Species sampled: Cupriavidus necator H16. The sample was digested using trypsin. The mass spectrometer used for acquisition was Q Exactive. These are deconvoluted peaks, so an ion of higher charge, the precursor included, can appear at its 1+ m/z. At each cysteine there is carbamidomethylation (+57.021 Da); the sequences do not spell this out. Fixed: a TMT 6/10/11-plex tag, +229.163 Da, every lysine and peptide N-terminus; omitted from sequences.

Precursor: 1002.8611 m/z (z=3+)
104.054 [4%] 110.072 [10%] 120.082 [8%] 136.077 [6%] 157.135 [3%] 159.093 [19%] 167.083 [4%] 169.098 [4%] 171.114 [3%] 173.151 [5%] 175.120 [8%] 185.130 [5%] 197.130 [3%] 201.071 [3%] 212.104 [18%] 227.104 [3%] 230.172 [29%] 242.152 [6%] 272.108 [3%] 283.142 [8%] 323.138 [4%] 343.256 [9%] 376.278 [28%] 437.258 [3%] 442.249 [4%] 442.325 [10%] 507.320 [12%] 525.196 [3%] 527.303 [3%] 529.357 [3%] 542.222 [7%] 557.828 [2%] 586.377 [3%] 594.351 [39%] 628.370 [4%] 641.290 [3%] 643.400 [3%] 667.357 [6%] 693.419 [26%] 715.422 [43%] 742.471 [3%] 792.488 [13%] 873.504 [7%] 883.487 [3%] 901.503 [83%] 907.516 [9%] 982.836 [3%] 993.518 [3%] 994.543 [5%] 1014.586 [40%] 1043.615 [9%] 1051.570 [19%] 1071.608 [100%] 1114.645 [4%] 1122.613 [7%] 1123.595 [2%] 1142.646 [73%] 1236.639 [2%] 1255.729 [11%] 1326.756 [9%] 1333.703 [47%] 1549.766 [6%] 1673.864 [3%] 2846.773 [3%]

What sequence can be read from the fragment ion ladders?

The 3+ precursor at m/z 1002.8611 corresponds to a neutral mass of 3005.561 Da.

y fragments, read from the C-terminus, starting with one water and one proton (19.018):
y1 376.278: +357.260 = K(+229.16)
y2 507.320: +131.042 = M
y3 594.351: +87.031 = S
y4 693.419: +99.068 = V
y5 792.488: +99.069 = V
y6 907.516: +115.028 = D
y7 994.543: +87.027 = S
y8 1051.570: +57.027 = G
y9 1122.613: +71.043 = A
y11 1333.703: +211.090 = a gap that could be N + P
y13 1549.766: +216.063 = a gap that could be D + T, or E + S
Remaining mass between the last y ion and MH+: 1456.80 = an unread stretch

Reading from the N-terminal end, the b series starts at a proton (1.007):
b1 343.256: +342.249 = L/I with the terminal +229.16
b2 442.325: +99.069 = V
b3 529.357: +87.032 = S
b4 586.377: +57.020 = G
b5 715.422: +129.045 = E
b6 901.503: +186.081 = W
b7 1014.586: +113.083 = L/I
b8 1071.608: +57.022 = G
b9 1142.646: +71.038 = A
b10 1255.729: +113.083 = L/I
b11 1326.756: +71.027 = A

Across the two ladders, b 1326.756 to the complement of y 1549.766: 131.05 = M

These singly charged ions give only part of the sequence: LVSGEWLGALAM[216.063][211.090]AGSDVVSMK. L stands for leucine or isoleucine, which have the same mass.

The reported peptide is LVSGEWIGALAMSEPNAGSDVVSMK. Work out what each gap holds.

SE weighs 216.075, for the gap of 216.063.
PN weighs 211.096, for the gap of 211.090.
Its calculated mass is 3005.561 Da, and the precursor gives 3005.561.

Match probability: 0.99
Peak assignments: 1071.608 [b8], 901.503 [b6], 1142.646 [b9], 1333.703 [y11], 715.422 [b5], 1014.586 [b7], 594.351 [y3], 230.172 [tag ion], 376.278 [y1], 693.419 [y4], 159.093 [imm(W)], 1051.570 [y8], 212.104 [int PN], 792.488 [y5], 507.320 [y2], 1255.729 [b10], 442.325 [b2], 1326.756 [b11], 343.256 [b1], 907.516 [y6], 1043.615 [a8], 283.142 [int PNA], 1122.613 [y9], 542.222 [int PNAGSD], 873.504 [a6], 242.152 [int IGA], 667.357 [y11^2], 1549.766 [y13], 185.130 [int AL], 994.543 [y7], 1114.645 [a9], 104.054 [imm(M)], 171.114 [int IG], 529.357 [b3], 883.487 [b6-H2O], 586.377 [b4], 157.135 [int AL-CO], 227.104 [int EP]